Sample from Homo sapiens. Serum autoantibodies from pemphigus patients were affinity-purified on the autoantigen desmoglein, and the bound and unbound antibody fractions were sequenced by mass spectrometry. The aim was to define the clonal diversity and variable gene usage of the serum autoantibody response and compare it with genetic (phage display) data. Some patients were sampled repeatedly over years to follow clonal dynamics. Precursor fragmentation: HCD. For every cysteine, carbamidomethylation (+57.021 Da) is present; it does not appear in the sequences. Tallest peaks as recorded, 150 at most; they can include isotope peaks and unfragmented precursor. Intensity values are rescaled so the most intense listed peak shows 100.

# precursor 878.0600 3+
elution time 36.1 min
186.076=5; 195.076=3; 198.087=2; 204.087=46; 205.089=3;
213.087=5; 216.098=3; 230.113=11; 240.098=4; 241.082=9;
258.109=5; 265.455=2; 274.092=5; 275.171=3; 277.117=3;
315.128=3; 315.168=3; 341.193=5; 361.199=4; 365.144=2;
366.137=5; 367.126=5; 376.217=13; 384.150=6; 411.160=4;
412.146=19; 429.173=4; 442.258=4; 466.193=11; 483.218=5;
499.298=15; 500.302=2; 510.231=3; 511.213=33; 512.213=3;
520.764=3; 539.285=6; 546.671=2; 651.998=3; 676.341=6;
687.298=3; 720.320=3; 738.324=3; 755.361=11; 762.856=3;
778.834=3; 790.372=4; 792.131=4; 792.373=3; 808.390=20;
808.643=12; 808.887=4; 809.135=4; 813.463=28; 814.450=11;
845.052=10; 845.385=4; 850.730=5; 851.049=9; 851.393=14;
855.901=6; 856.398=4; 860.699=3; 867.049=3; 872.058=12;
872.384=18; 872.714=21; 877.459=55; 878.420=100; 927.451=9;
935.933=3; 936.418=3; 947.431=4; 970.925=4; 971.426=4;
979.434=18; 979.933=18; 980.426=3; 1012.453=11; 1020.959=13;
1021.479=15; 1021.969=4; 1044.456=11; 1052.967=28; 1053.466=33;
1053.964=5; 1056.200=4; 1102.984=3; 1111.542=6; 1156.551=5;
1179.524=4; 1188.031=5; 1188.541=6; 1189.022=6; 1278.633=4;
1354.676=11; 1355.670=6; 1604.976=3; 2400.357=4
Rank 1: QEGNVFSCSVM[Oxidation]HEALHNHYTQK (confident)
Modifications: oxidation on M11
Calculated monoisotopic mass: 2631.1595 Da
Error: -0.5 ppm
Share of listed intensity explained: 35%
Cleavages seen: 16 of 21
Organism: Homo sapiens
Measured neutral mass: 2631.158 Da
Fragment annotation: 230.113: a2, 240.098: b2-H2O, 241.082: b2-NH3, 258.109: b2, 275.171: y2, 315.128: b3, 376.217: y3, 411.160: b4-H2O, 412.146: b4-NH3, 429.173: b4, 510.231: b5-H2O, 511.213: b5-NH3, 512.213: b5-NH3 isotope, 520.764: y8 2+, 539.285: y4, 676.341: y5, 762.856: y12 2+, 790.372: y6, 855.901: y14 2+, 856.398: y14 2+ isotope, 872.058: precursor-H2O 3+, 927.451: y7, 935.933: y15 2+, 947.431: y16-CH4SO 2+, 970.925: y16-NH3 2+, 971.426: y16-NH3 2+ isotope, 979.434: y16 2+, 979.933: y16 2+ isotope, 1044.456: y17-NH3 2+, 1052.967: y17 2+, 1053.466: y17 2+ isotope, 1053.964: y17 2+ 2nd isotope, 1111.542: y9, 1179.524: b20 2+, 1188.031: y20 2+, 1188.541: y20 2+ isotope